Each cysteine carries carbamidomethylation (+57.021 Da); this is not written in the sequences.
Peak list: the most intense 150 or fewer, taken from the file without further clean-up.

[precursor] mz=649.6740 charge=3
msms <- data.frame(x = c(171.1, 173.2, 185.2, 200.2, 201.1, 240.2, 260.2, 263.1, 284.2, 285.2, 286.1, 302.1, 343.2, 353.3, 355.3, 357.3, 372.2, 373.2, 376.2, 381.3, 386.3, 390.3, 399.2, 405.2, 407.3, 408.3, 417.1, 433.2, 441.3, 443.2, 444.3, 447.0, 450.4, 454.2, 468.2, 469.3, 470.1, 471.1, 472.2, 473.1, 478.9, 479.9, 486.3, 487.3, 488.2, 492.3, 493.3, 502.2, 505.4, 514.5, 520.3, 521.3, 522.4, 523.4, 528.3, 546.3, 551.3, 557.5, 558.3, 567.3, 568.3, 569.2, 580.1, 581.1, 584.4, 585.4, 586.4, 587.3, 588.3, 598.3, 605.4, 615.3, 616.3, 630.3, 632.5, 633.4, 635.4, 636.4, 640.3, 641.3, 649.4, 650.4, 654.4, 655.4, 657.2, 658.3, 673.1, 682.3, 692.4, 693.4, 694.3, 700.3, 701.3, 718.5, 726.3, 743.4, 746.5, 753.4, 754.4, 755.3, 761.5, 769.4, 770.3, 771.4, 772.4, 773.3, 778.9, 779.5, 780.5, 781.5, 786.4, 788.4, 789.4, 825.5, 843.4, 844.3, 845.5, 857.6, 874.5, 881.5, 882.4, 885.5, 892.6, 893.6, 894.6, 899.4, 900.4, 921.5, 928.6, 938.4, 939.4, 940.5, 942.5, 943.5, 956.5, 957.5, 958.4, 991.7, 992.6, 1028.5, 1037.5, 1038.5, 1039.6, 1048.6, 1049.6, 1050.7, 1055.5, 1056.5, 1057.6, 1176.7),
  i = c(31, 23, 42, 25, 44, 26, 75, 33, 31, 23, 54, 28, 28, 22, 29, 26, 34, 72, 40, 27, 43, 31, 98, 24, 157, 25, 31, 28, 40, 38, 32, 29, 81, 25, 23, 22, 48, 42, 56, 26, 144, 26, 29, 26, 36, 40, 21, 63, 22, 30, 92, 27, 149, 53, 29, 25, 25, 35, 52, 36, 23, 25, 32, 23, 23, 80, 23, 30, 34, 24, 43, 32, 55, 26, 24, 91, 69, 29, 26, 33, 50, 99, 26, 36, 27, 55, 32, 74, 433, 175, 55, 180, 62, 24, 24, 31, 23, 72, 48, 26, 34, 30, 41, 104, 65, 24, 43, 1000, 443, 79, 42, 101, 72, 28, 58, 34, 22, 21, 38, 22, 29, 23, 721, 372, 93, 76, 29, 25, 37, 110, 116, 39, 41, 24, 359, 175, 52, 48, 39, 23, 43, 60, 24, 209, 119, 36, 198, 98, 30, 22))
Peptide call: LGIDGEDAQGVISGIDFLK
Confidence: 99%
Calculated mass: 1945.9997 Da | Error: +0.3 ppm | Share of listed intensity explained: 59% | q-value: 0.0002 | Precursor neutral mass: 1946.000 Da
Ion assignments: b2 = 171.1, y2 = 260.2, b4 = 399.2, y3 = 407.3, y3 M+1 = 408.3, b9++ = 450.4, b10++ = 478.9, y4 = 522.4, y4 M+1 = 523.4, b6 = 585.4, b6 M+1 = 586.4, y5 = 635.4, y5 M+1 = 636.4, y6 = 692.4, y6 M+1 = 693.4, b7 = 700.3, b7 M+1 = 701.3, b8 = 771.4, b8 M+1 = 772.4, y7 = 779.5, y7 M+1 = 780.5, y8 = 892.6, y8 M+1 = 893.6, b9 = 899.4, b9 M+1 = 900.4, b10-H2O = 938.4, b10-NH3 = 939.4, b10-NH3 M+1 = 940.5, b10 = 956.5, b10 M+1 = 957.5, y9 = 991.7, y10 = 1048.6, y10 M+1 = 1049.6, b11 = 1055.5, b11 M+1 = 1056.5, y11 = 1176.7

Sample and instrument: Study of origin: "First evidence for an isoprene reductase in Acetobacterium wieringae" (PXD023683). Protease used: trypsin. The peptide ions were fragmented by HCD; the mass spectrometer was Orbitrap Fusion Lumos. Low-resolution MS/MS; allow 0.5 m/z on fragment masses.